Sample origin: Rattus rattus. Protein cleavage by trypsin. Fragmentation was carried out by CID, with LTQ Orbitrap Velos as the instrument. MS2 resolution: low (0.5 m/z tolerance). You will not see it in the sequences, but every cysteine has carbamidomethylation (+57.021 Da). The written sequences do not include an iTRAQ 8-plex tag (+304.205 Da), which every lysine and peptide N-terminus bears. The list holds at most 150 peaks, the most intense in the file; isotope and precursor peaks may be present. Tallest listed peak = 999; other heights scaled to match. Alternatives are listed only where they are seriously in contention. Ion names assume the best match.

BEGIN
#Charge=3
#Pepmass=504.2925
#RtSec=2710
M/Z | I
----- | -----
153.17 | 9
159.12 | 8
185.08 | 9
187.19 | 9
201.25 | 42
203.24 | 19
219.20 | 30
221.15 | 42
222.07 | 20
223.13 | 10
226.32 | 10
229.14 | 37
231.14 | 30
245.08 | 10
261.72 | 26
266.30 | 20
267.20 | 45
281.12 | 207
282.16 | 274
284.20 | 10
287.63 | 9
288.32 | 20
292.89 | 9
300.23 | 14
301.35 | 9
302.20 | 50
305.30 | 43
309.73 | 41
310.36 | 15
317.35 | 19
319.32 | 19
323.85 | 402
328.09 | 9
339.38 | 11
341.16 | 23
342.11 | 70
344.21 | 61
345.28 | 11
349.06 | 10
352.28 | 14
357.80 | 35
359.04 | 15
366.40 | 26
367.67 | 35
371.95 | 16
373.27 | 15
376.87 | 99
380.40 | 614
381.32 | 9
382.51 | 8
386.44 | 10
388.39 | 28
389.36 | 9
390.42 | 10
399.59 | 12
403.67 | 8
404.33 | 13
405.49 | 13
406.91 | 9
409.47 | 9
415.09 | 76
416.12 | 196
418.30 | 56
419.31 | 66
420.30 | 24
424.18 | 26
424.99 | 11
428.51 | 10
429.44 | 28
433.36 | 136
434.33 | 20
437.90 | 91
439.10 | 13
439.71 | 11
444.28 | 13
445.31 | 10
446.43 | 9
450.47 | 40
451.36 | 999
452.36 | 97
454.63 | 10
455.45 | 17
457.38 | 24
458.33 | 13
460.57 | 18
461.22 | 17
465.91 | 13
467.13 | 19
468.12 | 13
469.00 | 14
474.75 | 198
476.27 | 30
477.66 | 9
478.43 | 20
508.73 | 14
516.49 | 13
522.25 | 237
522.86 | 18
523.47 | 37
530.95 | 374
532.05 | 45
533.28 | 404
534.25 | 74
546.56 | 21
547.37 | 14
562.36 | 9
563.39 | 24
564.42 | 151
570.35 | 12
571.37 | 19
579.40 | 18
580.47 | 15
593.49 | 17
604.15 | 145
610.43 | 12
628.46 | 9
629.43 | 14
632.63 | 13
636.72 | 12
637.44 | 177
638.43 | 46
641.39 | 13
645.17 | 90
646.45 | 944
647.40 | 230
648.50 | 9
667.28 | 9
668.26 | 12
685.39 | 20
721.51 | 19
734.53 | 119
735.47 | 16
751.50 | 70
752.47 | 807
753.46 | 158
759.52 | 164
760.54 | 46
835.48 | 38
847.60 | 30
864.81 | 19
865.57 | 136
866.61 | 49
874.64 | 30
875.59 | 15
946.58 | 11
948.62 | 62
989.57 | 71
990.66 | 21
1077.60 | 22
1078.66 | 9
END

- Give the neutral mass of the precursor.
  In daltons, 1509.856, from (m/z − 1.00728) × 3.

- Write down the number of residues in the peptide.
  A total of 8 residues.

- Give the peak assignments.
    451.36 y1
  261.72 y2++
  637.44 y3
  752.47 y4
  376.87 y4++
  865.57 y5
  419.31 b1
  533.28 b2
  646.45 b3
  323.85 b3++
  759.52 b4
  380.40 b4++
  874.64 b5
  437.90 b5++
  989.57 b6
  530.95 b7++
  433.36 y5++ or y1-H2O
  420.30 b1 iso1
  452.36 y1 iso1
  534.25 b2 iso1
  638.43 y3 iso1
  647.40 b3 iso1
  753.46 y4 iso1
  760.54 b4 iso1
  866.61 y5 iso1
  875.59 b5 iso1
  990.66 b6 iso1

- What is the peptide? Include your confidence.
  NNLIDDAK
Conf.: very strong
Close rivals: -

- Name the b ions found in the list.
  b1, b2, b3, b4, b5, b6 and b7.

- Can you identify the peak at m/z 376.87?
  The m/z 376.87 peak is y4++, meaning the last 4 residues (DDAK), charge 2+.

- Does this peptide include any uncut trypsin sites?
  None were missed.